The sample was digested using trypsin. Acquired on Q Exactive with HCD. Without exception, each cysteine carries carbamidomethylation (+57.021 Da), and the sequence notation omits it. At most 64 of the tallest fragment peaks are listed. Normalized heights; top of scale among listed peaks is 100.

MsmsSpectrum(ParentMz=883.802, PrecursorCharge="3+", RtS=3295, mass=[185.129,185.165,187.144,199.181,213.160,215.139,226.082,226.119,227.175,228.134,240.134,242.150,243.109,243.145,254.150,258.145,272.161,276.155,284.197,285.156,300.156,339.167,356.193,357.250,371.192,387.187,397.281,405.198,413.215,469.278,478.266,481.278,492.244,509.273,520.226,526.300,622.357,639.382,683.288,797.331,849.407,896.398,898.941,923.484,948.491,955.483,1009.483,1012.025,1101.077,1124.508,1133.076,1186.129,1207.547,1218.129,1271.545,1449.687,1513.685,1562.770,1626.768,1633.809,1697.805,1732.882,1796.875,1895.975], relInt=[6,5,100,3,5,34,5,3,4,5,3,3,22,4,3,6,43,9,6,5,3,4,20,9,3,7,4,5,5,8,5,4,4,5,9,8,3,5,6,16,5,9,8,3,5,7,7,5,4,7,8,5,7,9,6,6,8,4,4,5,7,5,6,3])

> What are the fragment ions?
{"internal AI": 185.13, "internal IV-CO": 185.17, "a2": 187.14, "internal LI-CO": 199.18, "internal IV": 213.16, "b2": 215.14, "internal LI": 227.18, "internal IN": 228.13, "internal QL": 242.15, "internal NQ": 243.11, "internal NK": 243.15, "b3-H2O": 254.15, "y2-H2O": 258.15, "b3": 272.16, "y2": 276.16, "internal LGI": 284.20, "internal GIN": 285.16, "internal INQ": 356.19, "y3-H2O": 387.19, "internal LIVA": 397.28, "y3": 405.20, "internal GINQ": 413.22, "internal INQL": 469.28, "b5-H2O": 481.28, "y4": 520.23, "y5": 683.29, "y6": 797.33, "y14^2+": 849.41, "y7": 896.40, "y15^2+": 898.94, "y16-CH4SO^2+": 923.48, "y16^2+": 955.48, "y8": 1009.48, "y17^2+": 1012.03, "y19-CH4SO^2+": 1101.08, "y9": 1124.51, "y19^2+": 1133.08, "y21-CH4SO^2+": 1186.13, "y10-CH4SO": 1207.55, "y21^2+": 1218.13, "y10": 1271.55, "y12-CH4SO": 1449.69, "y12": 1513.69, "y13-CH4SO": 1562.77, "y13": 1626.77, "y14-CH4SO": 1633.81, "y14": 1697.81, "y15-CH4SO": 1732.88, "y15": 1796.88}

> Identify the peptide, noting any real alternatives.
TLGINQLIVAINKM[Oxidation]DLVNYDEEK
Match confidence: 99%

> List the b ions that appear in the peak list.
b2 and b3.